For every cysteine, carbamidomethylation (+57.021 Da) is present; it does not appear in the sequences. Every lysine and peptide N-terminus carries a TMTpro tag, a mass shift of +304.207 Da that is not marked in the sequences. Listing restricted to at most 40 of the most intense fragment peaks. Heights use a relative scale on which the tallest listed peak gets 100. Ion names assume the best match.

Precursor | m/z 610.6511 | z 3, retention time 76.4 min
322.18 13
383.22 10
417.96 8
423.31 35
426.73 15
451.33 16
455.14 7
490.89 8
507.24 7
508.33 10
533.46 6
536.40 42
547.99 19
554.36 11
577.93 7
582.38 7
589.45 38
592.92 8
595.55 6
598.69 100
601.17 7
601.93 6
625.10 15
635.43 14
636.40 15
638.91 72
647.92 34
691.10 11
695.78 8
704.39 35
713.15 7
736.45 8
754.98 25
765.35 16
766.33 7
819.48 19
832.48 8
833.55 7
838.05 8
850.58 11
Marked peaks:
m/z 322.18: y2
m/z 423.31: y3
m/z 536.40: y4
m/z 635.43: y5
m/z 736.45: y6
m/z 850.58: y7
m/z 533.46: y9 2+
m/z 507.24: b2
m/z 636.40: b3
m/z 765.35: b4
m/z 383.22: b4 2+
m/z 490.89: b6 2+
m/z 547.99: b7 2+
m/z 598.69: b8 2+
m/z 647.92: b9 2+
m/z 704.39: b10 2+
m/z 754.98: b11 2+
m/z 832.48: y7-H2O
m/z 638.91: b9-H2O 2+
m/z 819.48: b12-H2O 2+
m/z 766.33: b4 isotope
Leading candidate: MAEESQNTVLTFR
Estimated probability: 0.99
Modifications: only the fixed ones
Intensity explained: 71%
Organism: Mus musculus
Order not fixed by the main ion series: M1-A2, S5-Q6, F12-R13

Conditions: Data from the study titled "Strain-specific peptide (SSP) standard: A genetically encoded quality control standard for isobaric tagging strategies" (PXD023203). The biological source of the sample is Mus musculus. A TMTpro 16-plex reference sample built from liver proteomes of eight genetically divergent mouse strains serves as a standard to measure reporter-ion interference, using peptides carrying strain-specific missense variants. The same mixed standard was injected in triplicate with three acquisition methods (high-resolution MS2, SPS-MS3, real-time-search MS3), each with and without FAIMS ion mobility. Sample conditions: material: liver; mixed channels: liver from 8 mouse strains (129S1/SvImJ, A/J, C57BL/6J, CAST/EiJ, NOD/ShiLtJ, NZO/HlLtJ, PWK/PhJ, WSB/EiJ). The digestion used trypsin. MS/MS on Orbitrap Eclipse, fragmentation by CID. Fragments were measured at unit resolution, so match them within 0.5 m/z.